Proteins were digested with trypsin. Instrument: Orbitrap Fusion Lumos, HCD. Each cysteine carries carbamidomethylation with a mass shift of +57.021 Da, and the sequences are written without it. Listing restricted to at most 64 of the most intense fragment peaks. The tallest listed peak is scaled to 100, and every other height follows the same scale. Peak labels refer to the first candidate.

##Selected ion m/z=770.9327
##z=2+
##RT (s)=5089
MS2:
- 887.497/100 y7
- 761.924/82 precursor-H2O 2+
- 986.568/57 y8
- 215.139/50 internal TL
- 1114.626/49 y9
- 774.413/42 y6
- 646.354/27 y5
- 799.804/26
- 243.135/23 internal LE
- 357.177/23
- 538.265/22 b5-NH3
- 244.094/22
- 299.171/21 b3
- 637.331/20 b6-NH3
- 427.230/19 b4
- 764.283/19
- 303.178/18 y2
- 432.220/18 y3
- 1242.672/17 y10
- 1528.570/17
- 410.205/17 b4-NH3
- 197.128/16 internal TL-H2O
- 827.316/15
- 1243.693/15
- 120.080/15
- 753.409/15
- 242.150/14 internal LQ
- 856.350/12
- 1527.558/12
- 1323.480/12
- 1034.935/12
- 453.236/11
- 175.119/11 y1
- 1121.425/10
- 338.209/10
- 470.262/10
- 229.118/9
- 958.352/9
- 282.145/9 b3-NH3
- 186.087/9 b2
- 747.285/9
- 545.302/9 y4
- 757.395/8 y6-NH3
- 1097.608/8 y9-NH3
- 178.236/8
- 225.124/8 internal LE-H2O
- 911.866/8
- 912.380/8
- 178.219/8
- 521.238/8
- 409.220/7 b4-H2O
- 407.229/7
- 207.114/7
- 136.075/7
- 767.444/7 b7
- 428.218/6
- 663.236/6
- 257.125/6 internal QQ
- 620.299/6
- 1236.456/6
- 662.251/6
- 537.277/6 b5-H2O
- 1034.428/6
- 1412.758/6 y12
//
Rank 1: QGLQQVLQTLEQR
Assignment confidence: high, 90%
Mods: none
Elemental formula: C65H113N21O22
Theoretical neutral mass: 1539.8369 Da
Share of listed intensity explained: 65%
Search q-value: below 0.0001